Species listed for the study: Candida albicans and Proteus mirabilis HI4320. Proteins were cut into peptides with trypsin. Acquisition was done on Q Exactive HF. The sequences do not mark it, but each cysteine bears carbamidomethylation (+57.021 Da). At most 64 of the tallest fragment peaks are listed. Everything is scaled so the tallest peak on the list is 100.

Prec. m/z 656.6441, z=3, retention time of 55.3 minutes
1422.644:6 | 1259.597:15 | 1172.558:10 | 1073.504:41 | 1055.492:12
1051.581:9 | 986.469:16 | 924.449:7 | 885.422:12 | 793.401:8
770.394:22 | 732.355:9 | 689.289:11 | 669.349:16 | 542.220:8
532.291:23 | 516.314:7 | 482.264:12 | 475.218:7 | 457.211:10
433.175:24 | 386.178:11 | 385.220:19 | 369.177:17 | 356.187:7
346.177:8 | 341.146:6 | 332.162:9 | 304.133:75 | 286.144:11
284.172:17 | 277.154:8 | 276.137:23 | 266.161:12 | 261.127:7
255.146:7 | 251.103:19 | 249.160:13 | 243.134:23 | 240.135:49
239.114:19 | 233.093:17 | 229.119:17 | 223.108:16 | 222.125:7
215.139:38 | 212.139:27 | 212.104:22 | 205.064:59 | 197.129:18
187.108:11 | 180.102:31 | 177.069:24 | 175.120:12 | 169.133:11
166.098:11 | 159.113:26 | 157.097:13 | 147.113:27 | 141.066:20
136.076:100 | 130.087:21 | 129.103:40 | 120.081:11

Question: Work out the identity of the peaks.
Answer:
immonium F	120.081
y1-H2O+	129.103
y1-NH3+	130.087
immonium Y	136.076
b2-CH4SO+	141.066
y1+	147.113
internal-GV	157.097
internal-SV-CO	159.113
a2+	177.069
internal-SV	187.108
b2+	205.064
internal-EI-CO	215.139
internal-YS-CO	223.108
internal-VE	229.119
internal-YS-H2O	233.093
internal-TH	239.114
b3-CH4SO+	240.135
internal-EI	243.134
internal-IY-CO	249.160
internal-YS	251.103
y2-H2O+	266.161
a3+	276.137
internal-IY	277.154
y2+	284.172
b3+	304.133
b4-CH4SO+	369.177
y3+	385.220
b4+	433.175
b5-CH4SO+	482.264
y4+	532.291
y5+	669.349
b7-CH4SO+	732.355
y6+	770.394
y7+	885.422
y8+	986.469
y9-H2O+	1055.492
y9+	1073.504
y11+	1259.597

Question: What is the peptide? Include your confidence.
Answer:
- M[+15.9949]GVEIYSVSTDTHFTHK, 99%

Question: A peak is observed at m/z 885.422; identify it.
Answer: The m/z 885.422 peak is y7+, meaning the last 7 residues (DTHFTHK), charge 1+.